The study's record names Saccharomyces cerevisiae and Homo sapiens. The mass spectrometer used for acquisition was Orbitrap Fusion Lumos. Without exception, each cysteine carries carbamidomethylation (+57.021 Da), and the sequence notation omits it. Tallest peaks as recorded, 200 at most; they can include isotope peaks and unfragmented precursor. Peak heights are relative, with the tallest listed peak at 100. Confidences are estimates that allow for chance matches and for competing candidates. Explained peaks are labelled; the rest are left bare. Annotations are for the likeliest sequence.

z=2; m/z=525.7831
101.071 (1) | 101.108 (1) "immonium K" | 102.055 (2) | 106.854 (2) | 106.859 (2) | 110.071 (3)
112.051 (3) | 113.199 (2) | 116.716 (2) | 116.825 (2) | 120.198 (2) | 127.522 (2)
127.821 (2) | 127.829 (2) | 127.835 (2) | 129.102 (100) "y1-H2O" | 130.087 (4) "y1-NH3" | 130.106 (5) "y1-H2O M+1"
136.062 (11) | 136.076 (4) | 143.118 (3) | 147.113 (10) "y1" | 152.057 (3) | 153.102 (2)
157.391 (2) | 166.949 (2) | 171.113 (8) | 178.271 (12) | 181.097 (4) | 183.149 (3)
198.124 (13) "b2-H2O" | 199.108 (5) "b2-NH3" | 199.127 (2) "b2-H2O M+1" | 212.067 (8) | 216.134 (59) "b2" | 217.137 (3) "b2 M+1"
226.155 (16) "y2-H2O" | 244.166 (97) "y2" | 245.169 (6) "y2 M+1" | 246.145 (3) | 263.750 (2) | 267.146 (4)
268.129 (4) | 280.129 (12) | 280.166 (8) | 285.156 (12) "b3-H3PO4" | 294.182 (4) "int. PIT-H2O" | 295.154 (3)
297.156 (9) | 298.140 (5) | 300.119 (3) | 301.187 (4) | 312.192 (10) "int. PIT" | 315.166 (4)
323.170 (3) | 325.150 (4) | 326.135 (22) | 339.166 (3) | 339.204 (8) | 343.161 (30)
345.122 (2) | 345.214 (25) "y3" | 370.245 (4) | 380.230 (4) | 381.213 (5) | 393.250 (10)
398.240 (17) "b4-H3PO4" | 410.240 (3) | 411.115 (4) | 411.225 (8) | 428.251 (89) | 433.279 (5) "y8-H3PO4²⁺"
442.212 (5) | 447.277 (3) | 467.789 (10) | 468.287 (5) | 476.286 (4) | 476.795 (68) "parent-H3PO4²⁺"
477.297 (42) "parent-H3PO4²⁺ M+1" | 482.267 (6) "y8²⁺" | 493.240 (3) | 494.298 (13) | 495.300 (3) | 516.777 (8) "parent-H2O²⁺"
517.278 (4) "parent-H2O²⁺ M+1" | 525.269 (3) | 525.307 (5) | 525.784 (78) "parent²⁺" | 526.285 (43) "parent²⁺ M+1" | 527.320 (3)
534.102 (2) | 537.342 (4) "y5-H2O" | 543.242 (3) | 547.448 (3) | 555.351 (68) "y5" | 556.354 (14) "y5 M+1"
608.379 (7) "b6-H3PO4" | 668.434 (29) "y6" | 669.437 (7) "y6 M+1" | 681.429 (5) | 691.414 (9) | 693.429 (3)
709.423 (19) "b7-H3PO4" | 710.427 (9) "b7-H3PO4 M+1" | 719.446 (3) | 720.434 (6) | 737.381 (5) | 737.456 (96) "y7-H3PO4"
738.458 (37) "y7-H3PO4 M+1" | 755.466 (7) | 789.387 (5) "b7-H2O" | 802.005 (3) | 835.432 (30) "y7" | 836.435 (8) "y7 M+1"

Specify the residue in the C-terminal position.
The residue is lysine (K).

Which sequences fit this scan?
#1 SKS(ph)LPITPK 0.99

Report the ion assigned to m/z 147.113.
Ion: y1. m/z: 147.113. Corresponds to the last residue (K), charge 1+.

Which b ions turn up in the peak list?
b2.